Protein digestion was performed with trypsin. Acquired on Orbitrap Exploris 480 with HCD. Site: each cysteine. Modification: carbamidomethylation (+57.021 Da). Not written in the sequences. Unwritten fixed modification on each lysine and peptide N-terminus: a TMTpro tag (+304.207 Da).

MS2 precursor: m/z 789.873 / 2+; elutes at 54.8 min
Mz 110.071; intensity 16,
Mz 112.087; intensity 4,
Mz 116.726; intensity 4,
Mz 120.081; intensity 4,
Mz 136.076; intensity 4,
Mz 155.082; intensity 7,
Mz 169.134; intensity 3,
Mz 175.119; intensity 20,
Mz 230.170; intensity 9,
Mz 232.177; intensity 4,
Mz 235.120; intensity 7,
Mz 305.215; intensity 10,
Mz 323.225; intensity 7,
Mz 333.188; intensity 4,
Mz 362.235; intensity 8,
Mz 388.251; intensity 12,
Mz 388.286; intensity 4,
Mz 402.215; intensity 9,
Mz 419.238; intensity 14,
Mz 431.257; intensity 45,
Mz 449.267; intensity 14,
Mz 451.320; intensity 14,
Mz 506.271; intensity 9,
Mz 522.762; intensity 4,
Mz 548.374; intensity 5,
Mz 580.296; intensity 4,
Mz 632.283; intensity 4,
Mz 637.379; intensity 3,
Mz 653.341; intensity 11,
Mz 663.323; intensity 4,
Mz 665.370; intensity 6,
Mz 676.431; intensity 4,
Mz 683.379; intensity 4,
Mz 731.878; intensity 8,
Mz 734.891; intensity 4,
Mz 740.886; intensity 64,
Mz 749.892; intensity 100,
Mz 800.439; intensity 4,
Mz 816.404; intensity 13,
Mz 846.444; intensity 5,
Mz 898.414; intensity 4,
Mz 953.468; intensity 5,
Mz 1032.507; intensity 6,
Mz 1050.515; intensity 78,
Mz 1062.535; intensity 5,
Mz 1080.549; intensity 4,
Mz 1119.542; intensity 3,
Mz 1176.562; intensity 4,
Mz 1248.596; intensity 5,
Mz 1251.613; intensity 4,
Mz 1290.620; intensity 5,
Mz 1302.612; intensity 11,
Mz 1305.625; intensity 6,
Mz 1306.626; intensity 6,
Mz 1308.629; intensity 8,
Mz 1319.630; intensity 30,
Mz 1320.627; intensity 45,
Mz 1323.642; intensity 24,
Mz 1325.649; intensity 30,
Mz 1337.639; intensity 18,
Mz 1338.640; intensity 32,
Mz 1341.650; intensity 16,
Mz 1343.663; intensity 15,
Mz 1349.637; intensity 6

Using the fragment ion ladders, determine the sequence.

The neutral mass calculated from the precursor m/z 789.873 and charge 2+ is 1577.731 Da.

y ladder as read from the C-terminus, with water plus a proton (19.018) as the base:
y1 175.119: +156.101 = R
y3 419.238: +244.119 = a gap consistent with F + P, or L/I + M
y4 506.271: +87.033 = S
y5 653.341: +147.070 = F
y6 816.404: +163.063 = Y
y7 953.468: +137.064 = H
y8 1050.515: +97.047 = P
What remains between the final y ion and the whole peptide (MH+)? 528.22 = a stretch of undetermined residues

Partial sequence: [528.22]PHYFS[244.119]R.

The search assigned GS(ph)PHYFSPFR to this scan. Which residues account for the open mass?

528.22 = (tmtpro)-GS(ph) (calculated 528.227)
244.119 = PF (calculated 244.121)
Peptide mass: 1577.735 Da (calculated).

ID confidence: 99%
Fragment ions:
m/z 110.07: H immonium
m/z 112.09: R-17 immonium
m/z 120.08: F immonium
m/z 136.08: Y immonium
m/z 175.12: y1
m/z 305.22: tag ion
m/z 362.24: b1
m/z 402.22: y3-17
m/z 419.24: y3
m/z 431.26: b2-98
m/z 506.27: y4
m/z 580.30: b8-98^2
m/z 632.28: int. PHYFS
m/z 653.34: y5
m/z 665.37: b4-98
m/z 740.89: precursor-98^2
m/z 816.40: y6
m/z 953.47: y7
m/z 1032.51: y8-18
m/z 1050.52: y8
m/z 1062.54: b7-98
m/z 1119.54: y9-98